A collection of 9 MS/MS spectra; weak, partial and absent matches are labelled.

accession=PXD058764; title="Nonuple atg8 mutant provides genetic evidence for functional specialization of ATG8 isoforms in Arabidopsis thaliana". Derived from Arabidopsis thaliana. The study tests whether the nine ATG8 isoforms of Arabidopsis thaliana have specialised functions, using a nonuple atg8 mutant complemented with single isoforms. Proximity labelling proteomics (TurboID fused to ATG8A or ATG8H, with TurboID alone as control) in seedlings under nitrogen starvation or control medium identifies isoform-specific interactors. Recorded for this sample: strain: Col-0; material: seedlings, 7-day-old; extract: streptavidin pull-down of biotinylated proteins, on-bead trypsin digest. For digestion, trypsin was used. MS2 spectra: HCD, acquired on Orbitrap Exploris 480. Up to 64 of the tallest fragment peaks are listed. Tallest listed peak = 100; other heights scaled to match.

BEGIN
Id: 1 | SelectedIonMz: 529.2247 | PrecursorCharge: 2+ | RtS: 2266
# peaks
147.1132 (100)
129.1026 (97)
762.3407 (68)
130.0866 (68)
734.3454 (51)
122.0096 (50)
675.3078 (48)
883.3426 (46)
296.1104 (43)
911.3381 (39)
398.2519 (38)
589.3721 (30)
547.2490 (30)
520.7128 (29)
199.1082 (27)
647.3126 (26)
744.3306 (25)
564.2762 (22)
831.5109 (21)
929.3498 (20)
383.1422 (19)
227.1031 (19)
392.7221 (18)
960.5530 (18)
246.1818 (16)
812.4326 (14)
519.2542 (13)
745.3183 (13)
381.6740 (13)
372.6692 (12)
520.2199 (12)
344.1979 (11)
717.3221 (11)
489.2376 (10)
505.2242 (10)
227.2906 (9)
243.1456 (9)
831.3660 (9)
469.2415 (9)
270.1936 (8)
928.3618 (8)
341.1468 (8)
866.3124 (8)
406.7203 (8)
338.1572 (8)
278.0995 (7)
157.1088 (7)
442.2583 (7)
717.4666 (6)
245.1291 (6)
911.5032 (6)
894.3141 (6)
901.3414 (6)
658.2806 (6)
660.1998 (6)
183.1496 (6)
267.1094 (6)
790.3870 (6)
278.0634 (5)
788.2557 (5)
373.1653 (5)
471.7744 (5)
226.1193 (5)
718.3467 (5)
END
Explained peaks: 147.1132: y1, 296.1104: y2, 383.1422: y3, 660.1998: y5, 788.2557: y6, 901.3414: y7, 270.1936: b2, 398.2519: b3, 547.2490: b4, 675.3078: b5, 338.1572: b5++, 762.3407: b6, 381.6740: b6++, 911.3381: b7, 129.1026: y1-H2O, 130.0866: y1-NH3, 278.0995: y2-H2O, 658.2806: b5-NH3, 744.3306: b6-H2O, 745.3183: b6-NH3, 372.6692: b6-H2O++, 894.3141: b7-NH3, 519.2542: a4, 647.3126: a5, 734.3454: a6, 883.3426: a7, 520.2199: parent-H2O++, 520.7128: parent-NH3++, 278.0634: internal-QC(mmts)
Best candidate: RLQC(mmts)QSC(mmts)K
How sure: 99%
Also possible: none in contention
Mods: methylthio (MMTS) blocking on C4 and methylthio (MMTS) blocking on C7
Elemental formula: C39H72N14O12S4
Error: +1.1 ppm
Cleavages seen: 7 of 7
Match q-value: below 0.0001

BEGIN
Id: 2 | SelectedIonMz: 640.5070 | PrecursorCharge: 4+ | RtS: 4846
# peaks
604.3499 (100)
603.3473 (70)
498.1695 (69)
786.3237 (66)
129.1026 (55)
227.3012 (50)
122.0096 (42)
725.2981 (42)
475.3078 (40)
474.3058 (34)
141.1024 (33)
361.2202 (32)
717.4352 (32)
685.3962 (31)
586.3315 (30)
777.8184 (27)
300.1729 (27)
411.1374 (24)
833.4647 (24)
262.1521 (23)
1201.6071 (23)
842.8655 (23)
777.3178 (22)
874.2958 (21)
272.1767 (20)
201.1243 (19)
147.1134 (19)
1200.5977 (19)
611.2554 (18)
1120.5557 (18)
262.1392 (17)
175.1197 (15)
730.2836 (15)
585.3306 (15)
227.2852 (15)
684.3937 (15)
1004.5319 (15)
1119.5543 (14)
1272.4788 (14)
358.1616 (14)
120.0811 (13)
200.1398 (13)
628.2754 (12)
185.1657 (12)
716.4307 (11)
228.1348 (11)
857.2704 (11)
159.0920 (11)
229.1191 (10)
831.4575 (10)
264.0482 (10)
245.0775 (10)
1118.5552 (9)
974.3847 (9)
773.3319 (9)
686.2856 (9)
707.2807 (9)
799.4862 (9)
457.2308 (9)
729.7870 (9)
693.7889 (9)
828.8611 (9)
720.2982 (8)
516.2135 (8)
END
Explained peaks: 147.1134: y1, 262.1392: y2, 411.1374: y3, 498.1695: y4, 611.2554: y5, 725.2981: y6, 874.2958: y7, 300.1729: b2, 786.3237: b13++, 842.8655: b14++, 974.3847: b16++, 129.1026: y1-H2O, 707.2807: y6-H2O, 857.2704: y7-NH3, 516.2135: b8-H2O++, 720.2982: b12-H2O++, 777.3178: b13-H2O++, 777.8184: b13-NH3++, 272.1767: a2, 159.0920: imm. W
Best candidate: IWC(mmts)KDDQNPHSSNIC(mmts)NISC(mmts)DK picked at isotope +1
How sure: 90%
Also possible: none in contention
Mods: methylthio (MMTS) blocking on C3, methylthio (MMTS) blocking on C15 and methylthio (MMTS) blocking on C19
Elemental formula: C102H160N30O35S6
Cleavages seen: 9 of 20
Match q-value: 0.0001

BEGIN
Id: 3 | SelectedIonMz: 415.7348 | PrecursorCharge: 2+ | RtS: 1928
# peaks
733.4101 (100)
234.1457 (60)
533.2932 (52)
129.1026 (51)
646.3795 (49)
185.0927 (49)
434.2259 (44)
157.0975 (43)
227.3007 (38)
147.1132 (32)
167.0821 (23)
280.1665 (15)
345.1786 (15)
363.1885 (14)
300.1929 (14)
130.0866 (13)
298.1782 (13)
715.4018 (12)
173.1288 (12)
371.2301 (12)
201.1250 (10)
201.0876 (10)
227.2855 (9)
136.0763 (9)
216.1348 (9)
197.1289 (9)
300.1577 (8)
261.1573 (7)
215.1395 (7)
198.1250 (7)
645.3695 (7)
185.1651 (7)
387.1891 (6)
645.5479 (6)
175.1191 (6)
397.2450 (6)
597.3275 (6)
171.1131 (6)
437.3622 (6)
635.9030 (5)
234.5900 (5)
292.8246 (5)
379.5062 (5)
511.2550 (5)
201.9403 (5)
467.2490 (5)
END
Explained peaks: 147.1132: y1, 234.1457: y2, 363.1885: y3, 434.2259: y4, 533.2932: y5, 646.3795: y6, 733.4101: y7, 185.0927: b2, 298.1782: b3, 397.2450: b4, 597.3275: b6, 129.1026: y1-H2O, 130.0866: y1-NH3, 216.1348: y2-H2O, 345.1786: y3-H2O, 715.4018: y7-H2O, 167.0821: b2-H2O, 280.1665: b3-H2O, 157.0975: a2, 171.1131: internal-VA, 173.1288: internal-SL-CO, 201.0876: internal-AE, 201.1250: internal-SL, 300.1577: internal-VAE, 300.1929: internal-SLV, 371.2301: internal-SLVA, 387.1891: internal-VAES
Best candidate: PSLVAESK
How sure: 99%
Also possible: none in contention
Mods: none
Elemental formula: C36H63N9O13
Error: +0.6 ppm
Cleavages seen: 7 of 7
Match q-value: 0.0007

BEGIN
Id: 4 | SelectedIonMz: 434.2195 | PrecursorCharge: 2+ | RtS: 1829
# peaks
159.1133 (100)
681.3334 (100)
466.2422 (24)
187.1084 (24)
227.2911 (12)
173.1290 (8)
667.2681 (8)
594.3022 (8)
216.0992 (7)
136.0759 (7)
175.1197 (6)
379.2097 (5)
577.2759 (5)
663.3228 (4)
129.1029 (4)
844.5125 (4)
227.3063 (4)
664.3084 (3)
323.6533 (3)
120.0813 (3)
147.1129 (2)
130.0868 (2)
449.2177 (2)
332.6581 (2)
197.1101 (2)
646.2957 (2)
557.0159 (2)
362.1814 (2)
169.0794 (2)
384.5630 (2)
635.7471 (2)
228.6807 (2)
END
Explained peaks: 175.1197: y1, 379.2097: y3, 466.2422: y4, 594.3022: y5, 681.3334: y6, 187.1084: b2, 362.1814: y3-NH3, 449.2177: y4-NH3, 577.2759: y5-NH3, 663.3228: y6-H2O, 664.3084: y6-NH3, 332.6581: y6-NH3++, 159.1133: a2, 216.0992: internal-SQ, 120.0813: imm. F
Best candidate: SVSQSGFR
How sure: 99%
Also possible: none in contention
Mods: none
Elemental formula: C36H58N12O13
Error: -0.2 ppm
Cleavages seen: 5 of 7
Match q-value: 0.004

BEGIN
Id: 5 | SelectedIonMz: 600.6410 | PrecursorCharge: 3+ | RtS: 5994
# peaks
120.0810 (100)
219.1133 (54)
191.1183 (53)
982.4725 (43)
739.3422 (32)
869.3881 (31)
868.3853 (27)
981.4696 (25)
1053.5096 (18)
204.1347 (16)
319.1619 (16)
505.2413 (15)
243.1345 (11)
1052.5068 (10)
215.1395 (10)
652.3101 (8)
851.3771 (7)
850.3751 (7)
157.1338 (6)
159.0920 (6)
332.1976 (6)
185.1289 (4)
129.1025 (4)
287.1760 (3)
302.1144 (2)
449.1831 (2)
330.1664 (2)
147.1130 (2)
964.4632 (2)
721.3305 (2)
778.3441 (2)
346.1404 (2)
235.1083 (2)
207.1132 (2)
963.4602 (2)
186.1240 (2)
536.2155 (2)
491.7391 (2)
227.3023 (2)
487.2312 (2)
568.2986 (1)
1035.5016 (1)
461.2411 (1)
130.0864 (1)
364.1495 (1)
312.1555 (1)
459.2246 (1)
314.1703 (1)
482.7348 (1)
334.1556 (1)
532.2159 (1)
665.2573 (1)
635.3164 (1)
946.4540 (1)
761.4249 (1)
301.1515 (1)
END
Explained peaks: 147.1130: y1, 761.4249: y7, 568.2986: b5, 129.1025: y1-H2O, 130.0864: y1-NH3
Best candidate: PVIEEVNEEALMDAIK
How sure: 50%
Also possible: none in contention

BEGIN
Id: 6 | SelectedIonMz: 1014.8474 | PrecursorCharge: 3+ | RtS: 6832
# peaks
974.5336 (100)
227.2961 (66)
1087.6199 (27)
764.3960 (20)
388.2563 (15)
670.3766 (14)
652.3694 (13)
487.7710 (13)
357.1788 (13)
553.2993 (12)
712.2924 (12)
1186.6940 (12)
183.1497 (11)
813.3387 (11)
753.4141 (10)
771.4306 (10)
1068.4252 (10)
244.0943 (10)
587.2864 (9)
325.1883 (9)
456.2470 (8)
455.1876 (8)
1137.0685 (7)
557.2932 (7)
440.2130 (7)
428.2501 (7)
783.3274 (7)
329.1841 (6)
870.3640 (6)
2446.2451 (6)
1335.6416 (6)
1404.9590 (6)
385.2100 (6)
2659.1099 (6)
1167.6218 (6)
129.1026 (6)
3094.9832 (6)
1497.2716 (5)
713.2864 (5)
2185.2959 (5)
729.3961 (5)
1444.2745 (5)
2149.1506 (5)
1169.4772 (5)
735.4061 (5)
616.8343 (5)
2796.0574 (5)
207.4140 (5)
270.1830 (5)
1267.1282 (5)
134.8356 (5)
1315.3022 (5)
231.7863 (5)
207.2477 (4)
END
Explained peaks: 388.2563: y4, 764.3960: y7, 974.5336: y9, 487.7710: y9++, 1087.6199: y10, 1186.6940: y11, 244.0943: b3, 357.1788: b4, 456.2470: b5, 557.2932: b6, 670.3766: b7, 771.4306: b8, 129.1026: y1-H2O, 652.3694: b7-H2O, 753.4141: b8-H2O, 329.1841: a4, 428.2501: a5, 270.1830: internal-GLV, 325.1883: internal-PIN, 385.2100: internal-DGLV, 455.1876: internal-PNQD, 587.2864: internal-PINFN(deam), 712.2924: internal-PNQDQE
Best candidate: ADGLVTLTPNQDQEASSEVLPINFN(deam)GLAK
How sure: 70%
Also possible: ADGLVTLTPNQDQEASSEVLPIN(deam)FNGLAK 20%

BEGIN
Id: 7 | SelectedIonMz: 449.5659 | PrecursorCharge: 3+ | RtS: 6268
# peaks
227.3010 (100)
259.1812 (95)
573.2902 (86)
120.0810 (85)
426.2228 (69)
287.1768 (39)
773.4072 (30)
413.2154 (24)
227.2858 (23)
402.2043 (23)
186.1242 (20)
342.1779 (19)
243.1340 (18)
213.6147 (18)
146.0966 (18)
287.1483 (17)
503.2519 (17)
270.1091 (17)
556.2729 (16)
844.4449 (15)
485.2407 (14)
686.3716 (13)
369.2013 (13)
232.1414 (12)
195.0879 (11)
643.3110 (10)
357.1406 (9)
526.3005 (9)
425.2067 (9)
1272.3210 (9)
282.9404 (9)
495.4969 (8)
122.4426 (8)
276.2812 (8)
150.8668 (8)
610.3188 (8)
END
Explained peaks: 232.1414: y2, 369.2013: y3, 426.2228: y4, 213.6147: y4++, 573.2902: y5, 287.1483: y5++, 686.3716: y6, 773.4072: y7, 844.4449: y8, 287.1768: b2, 402.2043: b3, 503.2519: b4, 485.2407: b4-H2O, 556.2729: b5-H2O, 643.3110: b6-H2O, 146.0966: a1, 259.1812: a2, 195.0879: internal-GH, 120.0810: imm. F
Best candidate: (+26)-FIDTASIFGHGR
How sure: 85%
Also possible: none in contention
Mods: an acetaldehyde adduct on the N-terminus
Error: -1.5 ppm
Cleavages seen: 9 of 11
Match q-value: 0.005

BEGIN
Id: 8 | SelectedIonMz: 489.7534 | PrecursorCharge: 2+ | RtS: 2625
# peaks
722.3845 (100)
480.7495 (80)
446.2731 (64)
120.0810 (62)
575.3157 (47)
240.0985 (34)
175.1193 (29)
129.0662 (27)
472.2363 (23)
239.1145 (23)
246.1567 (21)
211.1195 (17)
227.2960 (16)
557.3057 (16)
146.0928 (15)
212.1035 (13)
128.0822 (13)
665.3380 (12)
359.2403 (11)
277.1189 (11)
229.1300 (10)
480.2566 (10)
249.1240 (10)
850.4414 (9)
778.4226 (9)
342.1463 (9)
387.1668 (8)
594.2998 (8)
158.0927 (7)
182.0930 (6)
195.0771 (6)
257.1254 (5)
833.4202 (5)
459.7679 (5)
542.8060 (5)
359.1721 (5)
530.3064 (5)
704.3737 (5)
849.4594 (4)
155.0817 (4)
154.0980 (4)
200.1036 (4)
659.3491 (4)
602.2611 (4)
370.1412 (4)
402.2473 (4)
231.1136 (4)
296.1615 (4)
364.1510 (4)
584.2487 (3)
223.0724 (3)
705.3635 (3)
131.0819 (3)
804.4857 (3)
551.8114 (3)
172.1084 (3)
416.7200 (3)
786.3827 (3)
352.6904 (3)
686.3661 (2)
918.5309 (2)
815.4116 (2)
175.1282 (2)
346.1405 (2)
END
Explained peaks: 175.1193: y1, 246.1567: y2, 359.2403: y3, 446.2731: y4, 575.3157: y5, 722.3845: y6, 850.4414: y7, 257.1254: b2, 158.0927: y1-NH3, 557.3057: y5-H2O, 704.3737: y6-H2O, 705.3635: y6-NH3, 352.6904: y6-H2O++, 833.4202: y7-NH3, 416.7200: y7-H2O++, 239.1145: b2-H2O, 240.0985: b2-NH3, 387.1668: b3-NH3, 602.2611: b5-H2O, 786.3827: b7-H2O, 229.1300: a2, 480.7495: parent-H2O++, 249.1240: internal-FE-CO, 277.1189: internal-FE, 346.1405: internal-FES-H2O, 364.1510: internal-FES, 120.0810: imm. F
Best candidate: QQFESIAR
How sure: 99%
Also possible: none in contention
Mods: none
Elemental formula: C42H67N13O14
Error: -0.8 ppm
Cleavages seen: 7 of 7
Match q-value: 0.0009

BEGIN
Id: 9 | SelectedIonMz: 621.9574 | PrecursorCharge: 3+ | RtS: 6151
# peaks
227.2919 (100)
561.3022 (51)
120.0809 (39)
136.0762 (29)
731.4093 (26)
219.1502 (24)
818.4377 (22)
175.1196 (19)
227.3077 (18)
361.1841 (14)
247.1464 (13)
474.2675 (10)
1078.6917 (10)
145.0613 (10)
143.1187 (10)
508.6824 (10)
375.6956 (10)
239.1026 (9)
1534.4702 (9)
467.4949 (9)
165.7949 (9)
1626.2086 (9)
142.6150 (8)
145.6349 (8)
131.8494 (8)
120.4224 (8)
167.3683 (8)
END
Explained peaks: 175.1196: y1, 361.1841: y3, 474.2675: y4, 561.3022: y5, 731.4093: y7, 818.4377: y8, 247.1464: b2, 219.1502: a2, 145.0613: internal-SG, 120.0809: imm. F, 136.0762: imm. Y
Best candidate: FVEFYGN(deam)GMSGLSLADR
How sure: 90%
Also possible: none in contention
Mods: deamidation on N7
Elemental formula: C83H122N20O27S
Error: -0.3 ppm
Cleavages seen: 7 of 16